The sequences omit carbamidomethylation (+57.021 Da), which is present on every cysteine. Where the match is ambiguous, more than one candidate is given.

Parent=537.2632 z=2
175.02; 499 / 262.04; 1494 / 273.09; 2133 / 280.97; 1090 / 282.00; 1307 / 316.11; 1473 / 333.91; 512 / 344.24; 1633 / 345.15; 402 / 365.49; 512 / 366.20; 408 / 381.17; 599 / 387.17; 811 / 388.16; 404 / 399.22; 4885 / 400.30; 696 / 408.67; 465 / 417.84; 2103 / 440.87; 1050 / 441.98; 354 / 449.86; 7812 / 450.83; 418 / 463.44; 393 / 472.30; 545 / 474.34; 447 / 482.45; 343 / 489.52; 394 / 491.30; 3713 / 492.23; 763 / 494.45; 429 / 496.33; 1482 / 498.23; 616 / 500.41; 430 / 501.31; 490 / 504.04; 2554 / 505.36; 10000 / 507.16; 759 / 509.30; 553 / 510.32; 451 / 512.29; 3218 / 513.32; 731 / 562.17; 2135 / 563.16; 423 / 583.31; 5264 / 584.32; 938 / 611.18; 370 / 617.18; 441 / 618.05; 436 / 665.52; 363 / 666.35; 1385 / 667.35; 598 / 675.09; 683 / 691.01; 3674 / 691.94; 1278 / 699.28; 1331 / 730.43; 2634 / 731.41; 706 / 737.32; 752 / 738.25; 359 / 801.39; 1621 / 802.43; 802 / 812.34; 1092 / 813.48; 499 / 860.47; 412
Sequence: [Formyl]-FPAM[Oxidation]AIHSR
Probability correct: 0.90
Alternatives: none close
Calculated monoisotopic mass: 1072.5124 Da; Precursor mass error: -0.5 ppm; Share of listed intensity explained: 53%; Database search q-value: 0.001; Protein match: RNA helicase (TCDM_04204, V5B1V6); Residues: 308-316; Taxon: Trypanosoma cruzi
Annotated peaks:
y1: 175.02
y2: 262.04
b2: 273.09
a3: 316.11
b3: 344.24
y3-H2O: 381.17
y3: 399.22
y3 M+1: 400.30
y8-H2O++: 440.87
y8++: 449.86
b4: 491.30
b4 M+1: 492.23
y4: 512.29
y4 M+1: 513.32
b5: 562.17
b5 M+1: 563.16
y5: 583.31
y5 M+1: 584.32
y6: 730.43
y6 M+1: 731.41
y7: 801.39
y7 M+1: 802.43
b7: 812.34
b7 M+1: 813.48

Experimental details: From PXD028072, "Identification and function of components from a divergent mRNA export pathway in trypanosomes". Origin (species): Trypanosoma cruzi Dm28c. The sample: strain: Dm28c; treatment: pull-down bait TcSub2. The peptides result from digestion with trypsin. The spectra were recorded on LTQ Orbitrap XL ETD. The fragment scans are low resolution (about ±0.5 m/z).